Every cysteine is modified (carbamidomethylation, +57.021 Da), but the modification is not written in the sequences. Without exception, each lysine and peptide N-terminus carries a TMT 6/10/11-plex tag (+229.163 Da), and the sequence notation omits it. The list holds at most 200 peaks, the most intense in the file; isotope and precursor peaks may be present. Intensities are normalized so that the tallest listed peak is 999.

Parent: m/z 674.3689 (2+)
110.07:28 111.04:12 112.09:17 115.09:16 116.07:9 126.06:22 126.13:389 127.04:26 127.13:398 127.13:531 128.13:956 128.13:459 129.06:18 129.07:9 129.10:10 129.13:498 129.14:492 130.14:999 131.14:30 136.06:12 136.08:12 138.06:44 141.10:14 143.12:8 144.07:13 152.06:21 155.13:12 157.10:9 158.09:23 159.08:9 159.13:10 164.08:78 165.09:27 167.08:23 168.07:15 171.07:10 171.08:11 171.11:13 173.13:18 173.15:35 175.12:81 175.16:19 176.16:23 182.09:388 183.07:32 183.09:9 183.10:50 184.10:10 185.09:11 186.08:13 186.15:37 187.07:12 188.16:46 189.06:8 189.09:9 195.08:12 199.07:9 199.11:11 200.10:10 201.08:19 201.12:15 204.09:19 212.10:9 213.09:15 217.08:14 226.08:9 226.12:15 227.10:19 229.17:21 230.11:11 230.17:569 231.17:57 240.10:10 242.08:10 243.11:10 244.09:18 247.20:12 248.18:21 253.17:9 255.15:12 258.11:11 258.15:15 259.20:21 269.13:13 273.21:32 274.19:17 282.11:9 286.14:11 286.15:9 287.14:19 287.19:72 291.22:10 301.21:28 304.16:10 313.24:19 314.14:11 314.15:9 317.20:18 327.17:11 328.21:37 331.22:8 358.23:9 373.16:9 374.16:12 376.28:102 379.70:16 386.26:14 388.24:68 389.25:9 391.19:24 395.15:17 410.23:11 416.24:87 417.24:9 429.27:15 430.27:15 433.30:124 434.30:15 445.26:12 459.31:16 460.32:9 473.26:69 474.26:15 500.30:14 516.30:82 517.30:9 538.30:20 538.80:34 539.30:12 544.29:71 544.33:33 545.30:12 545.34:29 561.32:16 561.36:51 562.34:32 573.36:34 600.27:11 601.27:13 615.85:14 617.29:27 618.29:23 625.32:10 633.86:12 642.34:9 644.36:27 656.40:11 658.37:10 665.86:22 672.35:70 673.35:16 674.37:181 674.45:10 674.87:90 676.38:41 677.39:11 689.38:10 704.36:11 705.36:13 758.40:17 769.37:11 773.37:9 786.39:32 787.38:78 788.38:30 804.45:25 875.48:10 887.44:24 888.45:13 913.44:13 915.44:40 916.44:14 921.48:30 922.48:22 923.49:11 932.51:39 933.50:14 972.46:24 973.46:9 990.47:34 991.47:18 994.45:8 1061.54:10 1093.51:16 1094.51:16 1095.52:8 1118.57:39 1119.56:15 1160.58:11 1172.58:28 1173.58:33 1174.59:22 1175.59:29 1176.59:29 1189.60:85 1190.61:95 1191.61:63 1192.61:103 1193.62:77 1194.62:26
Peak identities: 376.28 (y1); 433.30 (y2); 561.36 (y3); 676.38 (y4); 804.45 (y5); 875.48 (y6); 932.51 (y7); 1061.54 (y8); 287.19 (b1); 416.24 (b2); 473.26 (b3); 544.29 (b4); 672.35 (b5); 787.38 (b6); 915.44 (b7); 972.46 (b8); 544.33 (y3-NH3); 658.37 (y4-H2O); 769.37 (b6-H2O); 259.20 (a1); 388.24 (a2); 445.26 (a3); 516.30 (a4); 644.36 (a5); 887.44 (a7); 665.86 (parent-NH3²⁺); 674.37 (parent²⁺); 258.11 (internal Q[Deamidated]GA); 230.17 (cleaved tag); 126.13 (tag reporter); 127.13 (tag reporter); 127.13 (tag reporter); 128.13 (tag reporter); 128.13 (tag reporter); 129.13 (tag reporter); 129.14 (tag reporter); 130.14 (tag reporter); 131.14 (tag reporter); 231.17 (cleaved tag iso1); 389.25 (a2 iso1); 417.24 (b2 iso1); 434.30 (y2 iso1); 474.26 (b3 iso1); 517.30 (a4 iso1); 545.30 (b4 iso1); 673.35 (b5 iso1); 674.87 (parent²⁺ iso1); 677.39 (y4 iso1); 788.38 (b6 iso1); 888.45 (a7 iso1); 916.44 (b7 iso1); 933.50 (y7 iso1); 973.46 (b8 iso1)
Interpretation: GQ[Deamidated]GAQN[Deamidated]QGK
Match confidence: toss-up
Also possible: GQ[Deamidated]GAQNQ[Deamidated]GK [long shot]
The peaks do not settle the modification site.
Precursor neutral mass: 1346.723 Da

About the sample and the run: The biological material was derived from Mus musculus.